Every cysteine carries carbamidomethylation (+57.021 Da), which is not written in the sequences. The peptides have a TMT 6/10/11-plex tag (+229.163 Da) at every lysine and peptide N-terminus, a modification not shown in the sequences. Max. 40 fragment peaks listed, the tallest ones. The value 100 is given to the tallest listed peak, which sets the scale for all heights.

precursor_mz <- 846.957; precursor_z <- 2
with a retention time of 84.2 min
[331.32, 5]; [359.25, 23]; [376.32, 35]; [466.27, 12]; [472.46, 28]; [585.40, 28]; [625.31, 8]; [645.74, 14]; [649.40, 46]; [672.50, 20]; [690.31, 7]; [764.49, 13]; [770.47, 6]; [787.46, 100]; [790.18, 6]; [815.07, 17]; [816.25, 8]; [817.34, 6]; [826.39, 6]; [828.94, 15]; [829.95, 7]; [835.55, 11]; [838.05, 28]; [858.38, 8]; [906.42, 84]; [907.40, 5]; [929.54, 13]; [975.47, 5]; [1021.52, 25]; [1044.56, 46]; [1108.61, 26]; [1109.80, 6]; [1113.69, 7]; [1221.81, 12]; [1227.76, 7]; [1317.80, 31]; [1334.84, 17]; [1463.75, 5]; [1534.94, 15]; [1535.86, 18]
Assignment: EIISN[Deamidated]AADASDK, probability 0.99
Calculated mass: 1691.8983 Da
Matched intensity: 79%
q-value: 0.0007
Protein match: Endoplasmin (PAPYR_2601, A0ABQ8UPP2)
Species: Paratrimastix pyriformis
Precursor neutral mass: 1691.899 Da
Order taken from the database: A9-D11
Interpreted peaks:
[331.32, 5] <a1>; [359.25, 23] <b1>; [376.32, 35] <y1>; [466.27, 12] <unknown>; [472.46, 28] <b2>; [585.40, 28] <b3>; [625.31, 8] <unknown>; [645.74, 14] <unknown>; [649.40, 46] <y4>; [672.50, 20] <b4>; [690.31, 7] <unknown>; [764.49, 13] <y5>; [770.47, 6] <b5-NH3>; [787.46, 100] <b5>; [790.18, 6] <unknown>; [815.07, 17] <unknown>; [816.25, 8] <unknown>; [817.34, 6] <unknown>; [826.39, 6] <unknown>; [828.94, 15] <unknown>; [829.95, 7] <unknown>; [835.55, 11] <y6>; [838.05, 28] <precursor-H2O²⁺>; [858.38, 8] <b6>; [906.42, 84] <y7>; [907.40, 5] <y7 iso1>; [929.54, 13] <b7>; [975.47, 5] <unknown>; [1021.52, 25] <y8>; [1044.56, 46] <b8>; [1108.61, 26] <y9>; [1109.80, 6] <y9 iso1>; [1113.69, 7] <unknown>; [1221.81, 12] <y10>; [1227.76, 7] <unknown>; [1317.80, 31] <b11>; [1334.84, 17] <y11>; [1463.75, 5] <unknown>; [1534.94, 15] <unknown>; [1535.86, 18] <unknown>

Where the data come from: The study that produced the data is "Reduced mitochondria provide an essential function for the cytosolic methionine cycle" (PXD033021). Sampled organism(s): Paratrimastix pyriformis. Recorded for this sample: material: cells; tmt channels: differential centrifugation subcellular fractions (LOPIT). The proteins underwent trypsin digestion. The peptide ions were fragmented by CID; the mass spectrometer was Orbitrap Fusion. Fragments were measured at unit resolution, so match them within 0.5 m/z.